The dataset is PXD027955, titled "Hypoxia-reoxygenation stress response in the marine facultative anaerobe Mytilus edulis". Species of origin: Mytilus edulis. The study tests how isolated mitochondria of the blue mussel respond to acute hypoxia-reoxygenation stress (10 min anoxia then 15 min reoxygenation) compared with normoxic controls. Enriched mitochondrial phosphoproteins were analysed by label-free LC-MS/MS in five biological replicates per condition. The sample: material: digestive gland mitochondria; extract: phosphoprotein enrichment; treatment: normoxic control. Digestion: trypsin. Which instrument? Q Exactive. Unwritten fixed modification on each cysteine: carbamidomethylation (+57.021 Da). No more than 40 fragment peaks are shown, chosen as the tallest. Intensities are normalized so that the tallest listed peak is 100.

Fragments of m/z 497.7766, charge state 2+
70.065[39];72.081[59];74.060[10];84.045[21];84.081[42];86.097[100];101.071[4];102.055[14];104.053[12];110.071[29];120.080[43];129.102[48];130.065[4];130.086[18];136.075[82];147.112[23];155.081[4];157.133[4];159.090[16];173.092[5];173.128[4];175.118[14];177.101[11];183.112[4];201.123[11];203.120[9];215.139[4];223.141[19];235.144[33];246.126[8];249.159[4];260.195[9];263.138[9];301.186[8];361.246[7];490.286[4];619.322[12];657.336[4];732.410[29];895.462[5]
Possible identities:
1. VYIEETLK (confidence 99%)
Modified residues: none; Calculated mass: 993.5383 Da; Error: +0.4 ppm; Backbone bonds with an ion: 6 of 7; Measured neutral mass: 993.539 Da; Order not fixed by the main ion series: V1-Y2
Peak assignments: y1 (147.112), y2 (260.195), y3 (361.246), y4 (490.286), y5 (619.322), y6 (732.410), b2 (263.138), y1-18 (129.102), y1-17 (130.086), a2 (235.144), internal TL (215.139), imm V (72.081), imm T (74.060), imm E-18 (84.045), imm K-17 (84.081), imm L/I (86.097), imm E (102.055), imm Y (136.075)